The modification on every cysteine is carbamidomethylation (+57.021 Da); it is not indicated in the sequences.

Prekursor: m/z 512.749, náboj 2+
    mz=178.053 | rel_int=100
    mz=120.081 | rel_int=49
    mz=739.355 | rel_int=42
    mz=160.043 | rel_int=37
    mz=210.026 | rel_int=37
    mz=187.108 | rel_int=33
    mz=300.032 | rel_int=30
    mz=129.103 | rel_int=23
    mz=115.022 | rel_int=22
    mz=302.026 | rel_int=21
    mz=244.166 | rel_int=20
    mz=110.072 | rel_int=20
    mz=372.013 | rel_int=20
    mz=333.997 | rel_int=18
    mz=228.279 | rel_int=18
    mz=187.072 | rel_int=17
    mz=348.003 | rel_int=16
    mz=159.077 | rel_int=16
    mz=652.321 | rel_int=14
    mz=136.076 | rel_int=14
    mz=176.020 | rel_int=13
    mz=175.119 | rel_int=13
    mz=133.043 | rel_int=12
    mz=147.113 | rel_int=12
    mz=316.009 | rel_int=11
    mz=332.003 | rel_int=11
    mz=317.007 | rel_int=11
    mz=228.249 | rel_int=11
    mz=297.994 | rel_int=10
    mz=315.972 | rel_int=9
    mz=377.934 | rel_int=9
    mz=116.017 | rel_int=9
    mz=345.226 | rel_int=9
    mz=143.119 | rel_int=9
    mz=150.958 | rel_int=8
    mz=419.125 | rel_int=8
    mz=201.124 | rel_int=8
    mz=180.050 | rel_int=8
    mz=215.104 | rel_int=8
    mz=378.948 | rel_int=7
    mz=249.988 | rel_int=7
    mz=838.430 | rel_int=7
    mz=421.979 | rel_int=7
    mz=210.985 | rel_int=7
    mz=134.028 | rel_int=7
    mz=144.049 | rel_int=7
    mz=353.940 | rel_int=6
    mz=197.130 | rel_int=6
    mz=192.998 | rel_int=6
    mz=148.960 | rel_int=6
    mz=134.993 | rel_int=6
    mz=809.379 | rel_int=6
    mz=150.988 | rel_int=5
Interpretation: DAVSFCGLR (secure)
Modifications: only the fixed ones | Monoisotopic mass: 1023.4808 Da | Intensity explained: 21% | Backbone bonds with an ion: 5 of 8
Assigned peaks: 120.081 Imm-F; 133.043 Imm-C(cam); 159.077 a2; 175.119 y1; 187.072 b2; 345.226 y3; 652.321 y5; 739.355 y6; 838.430 y7

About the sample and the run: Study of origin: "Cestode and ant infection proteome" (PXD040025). Organism(s): Temnothorax nylanderi. Protease: trypsin. Acquisition details: instrument Q Exactive HF, fragmentation HCD.